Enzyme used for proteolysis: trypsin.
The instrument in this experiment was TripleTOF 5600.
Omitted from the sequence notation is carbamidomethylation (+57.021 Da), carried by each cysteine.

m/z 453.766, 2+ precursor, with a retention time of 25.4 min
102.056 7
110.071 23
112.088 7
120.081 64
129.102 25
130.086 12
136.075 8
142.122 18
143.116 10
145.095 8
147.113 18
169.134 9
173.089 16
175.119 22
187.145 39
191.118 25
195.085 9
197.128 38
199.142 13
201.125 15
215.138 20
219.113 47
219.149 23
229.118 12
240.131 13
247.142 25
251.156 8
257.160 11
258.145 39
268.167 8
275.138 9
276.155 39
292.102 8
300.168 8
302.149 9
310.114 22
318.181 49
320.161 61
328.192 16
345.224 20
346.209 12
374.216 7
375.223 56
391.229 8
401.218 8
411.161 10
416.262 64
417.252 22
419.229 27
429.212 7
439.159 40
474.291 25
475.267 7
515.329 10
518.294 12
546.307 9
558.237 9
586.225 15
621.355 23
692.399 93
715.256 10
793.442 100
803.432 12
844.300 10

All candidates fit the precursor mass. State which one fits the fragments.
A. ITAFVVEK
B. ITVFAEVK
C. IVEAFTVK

ITAFVVEK, listed as A. Compare the matched b and y ions: 8 for A, 5 for B and 2 for C.

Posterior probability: 0.99
Assigned peaks: 147.11 [y1], 276.16 [y2], 375.22 [y3], 474.29 [y4], 621.36 [y5], 692.40 [y6], 793.44 [y7], 215.14 [b2], 129.10 [y1-H2O], 130.09 [y1-NH3], 258.15 [y2-H2O], 197.13 [b2-H2O], 268.17 [b3-H2O], 187.15 [a2], 191.12 [internal AF-CO], 199.14 [internal VV], 201.13 [internal VE-CO], 219.11 [internal AF], 219.15 [internal FV-CO], 229.12 [internal VE], 247.14 [internal FV], 302.15 [internal TAF-H2O], 318.18 [internal AFV], 320.16 [internal TAF], 419.23 [internal TAFV], 102.06 [imm(E)], 120.08 [imm(F)]